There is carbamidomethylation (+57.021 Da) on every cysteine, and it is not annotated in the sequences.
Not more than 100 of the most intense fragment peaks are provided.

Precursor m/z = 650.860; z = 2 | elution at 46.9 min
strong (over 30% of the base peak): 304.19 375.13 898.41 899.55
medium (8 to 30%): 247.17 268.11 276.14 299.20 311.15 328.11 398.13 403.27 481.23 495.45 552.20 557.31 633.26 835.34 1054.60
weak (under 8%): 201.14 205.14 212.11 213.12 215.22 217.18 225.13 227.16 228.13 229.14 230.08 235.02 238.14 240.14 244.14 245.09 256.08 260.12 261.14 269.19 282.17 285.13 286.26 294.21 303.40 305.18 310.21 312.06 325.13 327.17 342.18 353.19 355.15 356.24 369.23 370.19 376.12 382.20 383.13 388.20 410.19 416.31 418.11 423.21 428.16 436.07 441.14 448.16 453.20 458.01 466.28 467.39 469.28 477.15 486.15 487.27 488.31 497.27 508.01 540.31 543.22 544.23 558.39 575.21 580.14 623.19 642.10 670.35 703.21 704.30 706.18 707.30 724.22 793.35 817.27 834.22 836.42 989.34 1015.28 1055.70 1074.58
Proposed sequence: VM(+15.99)GVPMIPLATR
Confidence: 0.99
Lower-ranked matches: none
PTMs: oxidation on M2; Calculated mass: 1299.7043 Da; Bonds covered: 5 of 11; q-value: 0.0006; Taxon: Bacillus subtilis; Measured neutral mass: 1299.705 Da
Fragment matches:
- 557.31: y5
- 670.35: y6 +I
- 898.41: y8 +PM
- 1054.60: y10 +GV
- 247.17: b2 +VM(+15.99)
- 304.19: b3 +G
- 403.27: b4 +V
- 229.14: b2-H2O
- 375.13: a4
- 276.14: y2 or a3
- 558.39: y5 13C
- 899.55: y8 13C
- 1055.70: y10 13C

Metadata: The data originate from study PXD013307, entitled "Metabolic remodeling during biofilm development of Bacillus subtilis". Source organism: Bacillus subtilis subsp. subtilis NCIB 3610 = ATCC 6051 = DSM 10. Recorded for this sample: strain: NCIB 3610; material: pellicle biofilm cells; time: 32 h. Digestion: trypsin. Fragmentation = HCD. Fragment masses are of low resolution, good to about 0.5 m/z.